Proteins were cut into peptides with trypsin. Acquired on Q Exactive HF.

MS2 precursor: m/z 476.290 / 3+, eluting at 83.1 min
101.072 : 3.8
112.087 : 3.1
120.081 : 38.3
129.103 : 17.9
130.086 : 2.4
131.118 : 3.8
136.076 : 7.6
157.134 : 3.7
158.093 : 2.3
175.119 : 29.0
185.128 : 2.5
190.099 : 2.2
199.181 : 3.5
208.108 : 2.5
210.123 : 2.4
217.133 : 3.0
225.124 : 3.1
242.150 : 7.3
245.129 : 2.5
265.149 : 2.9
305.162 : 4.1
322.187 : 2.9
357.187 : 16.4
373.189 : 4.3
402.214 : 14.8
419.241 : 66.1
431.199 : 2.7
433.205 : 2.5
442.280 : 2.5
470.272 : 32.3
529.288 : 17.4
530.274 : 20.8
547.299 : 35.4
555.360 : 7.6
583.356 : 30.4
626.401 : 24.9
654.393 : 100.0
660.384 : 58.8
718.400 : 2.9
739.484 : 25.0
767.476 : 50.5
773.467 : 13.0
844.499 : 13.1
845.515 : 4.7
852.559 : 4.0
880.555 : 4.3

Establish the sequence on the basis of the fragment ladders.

A precursor at m/z 476.290 with charge 3+ means a neutral mass of 1425.848 Da.

We read the y series from the C-terminus, starting from water plus a proton (19.018):
y1 175.119: +156.101 = R
y2 322.187: +147.068 = F
y3 419.241: +97.054 = P
y4 547.299: +128.058 = Q
y5 660.384: +113.085 = L/I
y6 773.467: +113.083 = L/I
y7 844.499: +71.032 = A
Going from the last y ion to the whole peptide (MH+): 582.36 = a gap that this step does not resolve

b ladder (N-terminus first), start = proton (1.007):
b? 357.187: +356.180 = a gap that this step does not resolve
b? 470.272: +113.085 = L/I
b? 583.356: +113.084 = L/I
b? 654.393: +71.037 = A
b? 767.476: +113.083 = L/I
b? 880.555: +113.079 = L/I

Putting the steps together: [356.180]LLALLQPFR. This is not a full sequence. L stands for leucine or isoleucine, which have the same mass.

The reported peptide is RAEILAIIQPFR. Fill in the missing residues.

RAE weighs 356.181, for the gap of 356.180.
Total: 1425.846 Da calculated, 1425.848 Da from the precursor.

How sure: confident, 99%
Labelled peaks: 101.072 immonium Q | 112.087 immonium R-NH3 | 120.081 immonium F | 157.134 int. LA-CO | 158.093 y1-NH3 | 175.119 y1 | 185.128 int. LA | 210.123 y3++ | 217.133 int. PF-CO | 242.150 int. IQ | 245.129 int. PF | 305.162 y2-NH3 | 322.187 y2 | 357.187 b3 | 373.189 int. QPF | 402.214 y3-NH3 | 419.241 y3 | 442.280 a4 | 470.272 b4 | 529.288 y4-H2O | 530.274 y4-NH3 | 547.299 y4 | 555.360 a5 | 583.356 b5 | 626.401 a6 | 654.393 b6 | 660.384 y5 | 739.484 a7 | 767.476 b7 | 773.467 y6 | 844.499 y7 | 880.555 b8